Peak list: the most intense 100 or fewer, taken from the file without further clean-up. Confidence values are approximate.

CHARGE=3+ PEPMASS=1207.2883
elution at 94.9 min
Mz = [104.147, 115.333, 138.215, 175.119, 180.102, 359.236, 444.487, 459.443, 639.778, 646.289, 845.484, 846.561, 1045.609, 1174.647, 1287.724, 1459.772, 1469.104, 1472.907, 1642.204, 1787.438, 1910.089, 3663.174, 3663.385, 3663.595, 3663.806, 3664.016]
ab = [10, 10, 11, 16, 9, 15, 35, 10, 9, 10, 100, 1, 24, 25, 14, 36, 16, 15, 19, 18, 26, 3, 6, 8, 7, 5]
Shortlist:
1. IM(+15.99)QTAEQTGSDIVITEIGGTVGDIESLPFIEAIR: 0.60
Assigned peaks: 175.119 -> y1, 359.236 -> y3, 845.484 -> y7, 1045.609 -> y9, 1174.647 -> y10, 1287.724 -> y11, 1459.772 -> y13

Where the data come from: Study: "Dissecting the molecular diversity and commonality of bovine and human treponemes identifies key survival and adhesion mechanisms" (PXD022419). Sample conditions: material: cell pellet. The proteins were cleaved with trypsin. Instrument = Q Exactive.